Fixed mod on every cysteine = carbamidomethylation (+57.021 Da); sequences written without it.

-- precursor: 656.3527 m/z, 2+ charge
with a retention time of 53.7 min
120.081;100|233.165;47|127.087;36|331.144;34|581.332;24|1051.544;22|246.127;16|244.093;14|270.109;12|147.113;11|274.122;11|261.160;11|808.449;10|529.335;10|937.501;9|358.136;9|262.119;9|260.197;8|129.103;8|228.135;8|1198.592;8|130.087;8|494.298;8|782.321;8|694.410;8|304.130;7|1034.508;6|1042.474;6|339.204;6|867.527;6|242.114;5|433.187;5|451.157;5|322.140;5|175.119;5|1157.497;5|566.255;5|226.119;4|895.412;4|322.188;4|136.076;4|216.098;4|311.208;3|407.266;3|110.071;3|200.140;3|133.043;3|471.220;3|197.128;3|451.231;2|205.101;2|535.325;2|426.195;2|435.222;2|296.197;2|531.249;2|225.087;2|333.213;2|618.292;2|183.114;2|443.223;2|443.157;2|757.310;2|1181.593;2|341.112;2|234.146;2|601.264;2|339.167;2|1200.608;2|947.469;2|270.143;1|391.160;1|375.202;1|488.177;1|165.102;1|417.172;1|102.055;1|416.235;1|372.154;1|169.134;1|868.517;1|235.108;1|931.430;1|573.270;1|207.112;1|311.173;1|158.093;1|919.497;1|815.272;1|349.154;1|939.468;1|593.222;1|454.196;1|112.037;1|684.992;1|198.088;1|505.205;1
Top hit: IFNENISSFIK
Probability: 99%
Mods: none; Molecular formula: C61H94N14O18; Calculated mass: 1310.6871 Da; Precursor mass error: +2.9 ppm; Protein: Galactoside ABC transporter permease (TPE_2605, S5ZQZ4); Protein positions: 101-111; Order not shown by the fragments: I1-F2
Peak identities: 102.055 (immonium E); 120.081 (immonium F); 129.103 (y(1)-18); 130.087 (y(1)-17); 147.113 (y(1)); 200.140 (int. NI-28); 207.112 (int. SF-28); 216.098 (int. NE-28); 228.135 (int. NI); 233.165 (a(2)); 235.108 (int. SF); 244.093 (int. NE); 260.197 (y(2)); 261.160 (b(2)); 262.119 (int. FN); 304.130 (int. SSF-18); 322.140 (int. SSF); 358.136 (int. NEN); 375.202 (b(3)); 391.160 (int. FNE); 407.266 (y(3)); 435.222 (int. ISSF); 471.220 (int. NENI); 494.298 (y(4)); 505.205 (int. FNEN); 581.332 (y(5)); 601.264 (b(5)-17); 618.292 (b(5)); 694.410 (y(6)); 808.449 (y(7)); 919.497 (y(8)-18); 937.501 (y(8)); 1051.544 (y(9)); 1181.593 (y(10)-17)

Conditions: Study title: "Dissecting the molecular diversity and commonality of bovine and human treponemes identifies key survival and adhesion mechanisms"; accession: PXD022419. Conditions of this sample: organism: Treponema pedis; material: cell pellet. Cleaved with trypsin. Measured on Q Exactive.